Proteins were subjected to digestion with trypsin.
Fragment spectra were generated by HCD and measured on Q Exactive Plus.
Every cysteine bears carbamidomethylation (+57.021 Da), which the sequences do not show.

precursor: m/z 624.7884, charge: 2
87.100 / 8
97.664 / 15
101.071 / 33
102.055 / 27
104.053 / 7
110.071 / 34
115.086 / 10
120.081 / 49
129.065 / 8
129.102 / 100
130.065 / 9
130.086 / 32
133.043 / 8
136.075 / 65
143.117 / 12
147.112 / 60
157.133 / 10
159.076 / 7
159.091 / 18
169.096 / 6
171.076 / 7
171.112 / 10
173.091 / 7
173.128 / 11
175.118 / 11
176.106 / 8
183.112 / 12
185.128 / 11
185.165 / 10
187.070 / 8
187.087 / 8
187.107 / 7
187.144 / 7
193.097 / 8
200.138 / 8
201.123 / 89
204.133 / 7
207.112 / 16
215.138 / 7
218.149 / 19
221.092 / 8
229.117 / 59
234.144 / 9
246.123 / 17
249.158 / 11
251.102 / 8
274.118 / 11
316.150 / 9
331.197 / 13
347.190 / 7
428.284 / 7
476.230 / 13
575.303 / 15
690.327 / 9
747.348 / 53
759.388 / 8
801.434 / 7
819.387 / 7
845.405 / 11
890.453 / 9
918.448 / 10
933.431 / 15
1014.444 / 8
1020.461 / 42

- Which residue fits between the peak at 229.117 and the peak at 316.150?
  The gap amounts to 87.033; the matching residue is serine (S) at residue mass 87.032.

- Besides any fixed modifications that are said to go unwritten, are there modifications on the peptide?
  No, nothing to report.

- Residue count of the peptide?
  Number of residues: 11.

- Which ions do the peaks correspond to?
  102.06: imm. E | 129.10: y1-H2O | 130.09: y1-NH3 | 147.11: y1 | 159.09: imm. W | 200.14: y2-H2O | 201.12: a2 | 218.15: y2 | 229.12: b2 | 316.15: b3 | 347.19: y3 | 476.23: y4 | 575.30: y5 | 690.33: y6 | 747.35: y7 | 933.43: y8 | 1020.46: y9

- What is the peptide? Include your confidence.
  VESWGDVEEAK
Conf.: secure

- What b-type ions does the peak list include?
  b2 and b3.

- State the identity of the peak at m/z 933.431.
  The ion y8 gives the peak at m/z 933.431; it corresponds to the last 8 residues (WGDVEEAK), charge 1+.

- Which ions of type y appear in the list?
  y1, y2, y3, y4, y5, y6, y7, y8 and y9.